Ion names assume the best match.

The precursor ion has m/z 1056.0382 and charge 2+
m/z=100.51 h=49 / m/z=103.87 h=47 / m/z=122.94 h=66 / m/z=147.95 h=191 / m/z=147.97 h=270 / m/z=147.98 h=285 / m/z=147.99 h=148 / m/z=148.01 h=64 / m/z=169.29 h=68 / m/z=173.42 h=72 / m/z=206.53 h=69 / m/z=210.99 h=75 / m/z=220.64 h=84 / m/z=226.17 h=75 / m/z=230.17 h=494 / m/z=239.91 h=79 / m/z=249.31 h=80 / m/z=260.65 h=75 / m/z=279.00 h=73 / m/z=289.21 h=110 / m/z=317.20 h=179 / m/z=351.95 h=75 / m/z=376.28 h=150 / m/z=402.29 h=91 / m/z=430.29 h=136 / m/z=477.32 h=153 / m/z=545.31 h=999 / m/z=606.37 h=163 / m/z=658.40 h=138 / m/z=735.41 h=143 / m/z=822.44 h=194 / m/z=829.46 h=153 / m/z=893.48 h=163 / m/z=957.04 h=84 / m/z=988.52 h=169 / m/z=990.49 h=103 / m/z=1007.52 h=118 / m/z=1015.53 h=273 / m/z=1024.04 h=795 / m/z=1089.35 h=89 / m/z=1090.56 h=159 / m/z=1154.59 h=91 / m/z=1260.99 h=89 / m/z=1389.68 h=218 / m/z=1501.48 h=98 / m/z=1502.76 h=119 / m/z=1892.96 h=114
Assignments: 230.17 cleaved tag, 289.21 a1, 317.20 b1, 376.28 y1, 402.29 a2, 430.29 b2, 477.32 y2, 545.31 b3, 606.37 y3, 658.40 b4, 735.41 y4, 822.44 y5, 829.46 b6, 893.48 y6, 990.49 y7-NH3, 1007.52 y7, 1024.04 p-CH4SO²⁺, 1090.56 y8-CH4SO, 1154.59 b9-CH4SO, 1389.68 y11-CH4SO, 1502.76 y12-CH4SO
Rank 1: (+229.16)-SLDIGNQM(+15.99)NASEETK(+229.16) 99%
PTMs: a TMT 6/10/11-plex tag on the N-terminus, oxidation on M8 and a TMT 6/10/11-plex tag on K15
Chemical formula: C81[13C]8H149N21[15N]2O33S
Calculated monoisotopic mass: 2110.0618 Da
Backbone bonds with an ion: 12 of 14

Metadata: The sample was sourced from Canis lupus familiaris. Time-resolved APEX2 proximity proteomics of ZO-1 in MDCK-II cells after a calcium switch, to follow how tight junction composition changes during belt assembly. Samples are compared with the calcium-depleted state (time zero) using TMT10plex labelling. enzyme=trypsin. The mass spectrometer used for acquisition was Orbitrap Fusion Lumos.